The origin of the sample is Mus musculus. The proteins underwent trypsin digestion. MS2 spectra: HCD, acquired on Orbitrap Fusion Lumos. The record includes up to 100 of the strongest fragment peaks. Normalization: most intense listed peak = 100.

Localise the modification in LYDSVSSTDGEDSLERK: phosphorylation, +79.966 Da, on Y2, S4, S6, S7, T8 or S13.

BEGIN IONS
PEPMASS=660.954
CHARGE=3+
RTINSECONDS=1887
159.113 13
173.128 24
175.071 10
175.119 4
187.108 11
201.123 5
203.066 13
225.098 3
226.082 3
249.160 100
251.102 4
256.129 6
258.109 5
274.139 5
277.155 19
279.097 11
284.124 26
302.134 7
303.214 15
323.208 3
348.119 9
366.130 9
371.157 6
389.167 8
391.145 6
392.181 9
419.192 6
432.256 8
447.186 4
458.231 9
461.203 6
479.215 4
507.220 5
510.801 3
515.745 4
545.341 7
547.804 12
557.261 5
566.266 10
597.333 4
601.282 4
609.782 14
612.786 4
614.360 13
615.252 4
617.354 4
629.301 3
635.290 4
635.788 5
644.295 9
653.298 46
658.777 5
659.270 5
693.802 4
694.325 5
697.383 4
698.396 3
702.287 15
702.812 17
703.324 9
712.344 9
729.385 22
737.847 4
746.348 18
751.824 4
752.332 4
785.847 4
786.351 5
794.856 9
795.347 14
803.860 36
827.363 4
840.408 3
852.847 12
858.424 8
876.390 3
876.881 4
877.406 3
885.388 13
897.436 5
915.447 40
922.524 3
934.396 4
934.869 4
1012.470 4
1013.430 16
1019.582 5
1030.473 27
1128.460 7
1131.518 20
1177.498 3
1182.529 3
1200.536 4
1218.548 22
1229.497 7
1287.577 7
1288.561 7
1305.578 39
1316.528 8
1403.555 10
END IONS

y5 at 712.344, y8 at 1013.430 and y9 at 1128.460: consistent with S13, not with T8. S13, not S7, is consistent with y5 at 712.344, y8 at 1013.430 and y9 at 1128.460. The modification must be on S13, not on S6, to fit y5 at 712.344, y8 at 1013.430 and y11 at 1316.528. The modification lies on S13, hence LYDSVSSTDGEDS(ph)LERK.

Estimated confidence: 99%
Explained peaks: 159.11 [int. SV-CO]; 175.07 [int. SS]; 187.11 [int. SV]; 203.07 [int. DS]; 249.16 [a2]; 251.10 [int. YD-CO]; 256.13 [int. SVS-H2O]; 274.14 [int. SVS]; 277.16 [b2]; 279.10 [int. YD]; 284.12 [int. DSV-H2O]; 302.13 [int. DSV]; 303.21 [y2]; 348.12 [int. YDS-H2O]; 366.13 [int. YDS]; 389.17 [int. DSVS]; 391.15 [int. SSTD]; 392.18 [b3]; 432.26 [y3]; 458.23 [y8-H3PO4 2+]; 461.20 [b4-H2O]; 479.22 [b4]; 507.22 [y8 2+]; 515.75 [y9-H3PO4 2+]; 545.34 [y4]; 566.27 [y10-H3PO4 2+]; 609.78 [y11-H3PO4 2+]; 614.36 [y5-H3PO4]; 615.25 [y10 2+]; 653.30 [y12-H3PO4 2+]; 658.78 [y11 2+]; 694.33 [y5-H2O]; 702.29 [y12 2+]; 712.34 [y5]; 729.39 [y6-H3PO4]; 746.35 [y14-H3PO4 2+]; 751.82 [y13 2+]; 752.33 [b7]; 795.35 [y14 2+]; 803.86 [y15-H3PO4 2+]; 827.36 [y6]; 852.85 [y15 2+]; 858.42 [y7-H3PO4]; 885.39 [y16-H3PO4 2+]; 915.45 [y8-H3PO4]; 934.40 [y16 2+]; 1013.43 [y8]; 1030.47 [y9-H3PO4]; 1128.46 [y9]; 1131.52 [y10-H3PO4]; 1218.55 [y11-H3PO4]; 1229.50 [y10]; 1305.58 [y12-H3PO4]; 1316.53 [y11]; 1403.56 [y12]